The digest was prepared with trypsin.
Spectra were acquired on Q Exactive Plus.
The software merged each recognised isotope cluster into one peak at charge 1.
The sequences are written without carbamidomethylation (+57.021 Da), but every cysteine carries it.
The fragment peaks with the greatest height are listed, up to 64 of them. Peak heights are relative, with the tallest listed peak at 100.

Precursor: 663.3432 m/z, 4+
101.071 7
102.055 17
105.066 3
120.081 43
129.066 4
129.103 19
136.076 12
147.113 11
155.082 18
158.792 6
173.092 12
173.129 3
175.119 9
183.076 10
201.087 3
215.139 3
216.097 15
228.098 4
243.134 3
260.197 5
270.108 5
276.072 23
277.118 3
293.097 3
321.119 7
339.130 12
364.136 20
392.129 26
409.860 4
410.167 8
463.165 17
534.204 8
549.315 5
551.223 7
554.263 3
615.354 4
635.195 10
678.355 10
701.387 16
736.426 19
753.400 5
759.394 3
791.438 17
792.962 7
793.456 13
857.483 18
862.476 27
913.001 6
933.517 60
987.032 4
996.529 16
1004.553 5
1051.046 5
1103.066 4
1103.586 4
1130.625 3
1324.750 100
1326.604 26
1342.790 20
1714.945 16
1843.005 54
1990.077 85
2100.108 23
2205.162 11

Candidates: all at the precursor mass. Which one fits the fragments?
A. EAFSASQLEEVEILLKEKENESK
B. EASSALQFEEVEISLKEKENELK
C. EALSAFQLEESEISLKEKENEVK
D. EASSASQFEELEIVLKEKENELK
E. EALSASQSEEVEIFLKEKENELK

D (EASSASQFEELEIVLKEKENELK).

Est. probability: 0.99
Matched peaks: 101.07 Q immonium; 102.06 a1; 120.08 F immonium; 129.10 y1-18; 147.11 y1; 173.09 a2; 183.08 b2-18; 201.09 b2; 260.20 y2; 270.11 b3-18; 615.35 y10(2+); 736.43 y12(2+); 792.96 y13(2+); 857.48 y14(2+); 913.00 y15-18(2+); 987.03 y16-17(2+); 1051.05 y17-17(2+); 1342.79 y11; 1843.01 y15; 1990.08 y16; 2100.11 y17-18; 2205.16 y18